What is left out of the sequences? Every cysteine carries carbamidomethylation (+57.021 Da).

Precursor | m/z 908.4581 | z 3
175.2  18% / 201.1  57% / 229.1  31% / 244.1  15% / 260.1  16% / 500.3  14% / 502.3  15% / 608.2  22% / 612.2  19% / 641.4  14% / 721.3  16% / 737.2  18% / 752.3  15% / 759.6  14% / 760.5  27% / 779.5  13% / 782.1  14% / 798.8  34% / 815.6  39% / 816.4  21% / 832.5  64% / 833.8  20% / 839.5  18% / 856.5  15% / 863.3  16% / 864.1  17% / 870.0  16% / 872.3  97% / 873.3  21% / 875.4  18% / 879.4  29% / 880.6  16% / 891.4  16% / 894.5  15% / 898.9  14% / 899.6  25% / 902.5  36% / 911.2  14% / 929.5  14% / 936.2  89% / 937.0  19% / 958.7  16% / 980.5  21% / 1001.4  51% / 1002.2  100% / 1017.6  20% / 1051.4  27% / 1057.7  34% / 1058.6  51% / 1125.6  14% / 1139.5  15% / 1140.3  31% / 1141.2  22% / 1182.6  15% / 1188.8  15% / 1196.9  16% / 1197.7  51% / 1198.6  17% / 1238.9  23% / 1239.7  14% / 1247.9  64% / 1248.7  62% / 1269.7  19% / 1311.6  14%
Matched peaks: none made
Sequences that fit: unassigned

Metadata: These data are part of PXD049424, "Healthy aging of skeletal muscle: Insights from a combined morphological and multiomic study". Derived from Homo sapiens. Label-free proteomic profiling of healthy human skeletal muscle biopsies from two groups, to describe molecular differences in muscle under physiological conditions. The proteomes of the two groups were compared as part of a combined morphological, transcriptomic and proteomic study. The sample: material: skeletal muscle biopsy; clinical group: healthy (no neuromuscular disorder); extract: whole tissue protein lysate, tryptic digest. The digest was prepared with trypsin. How were the spectra acquired? On Orbitrap Fusion Lumos, using HCD. Fragment tolerance: 0.5 m/z.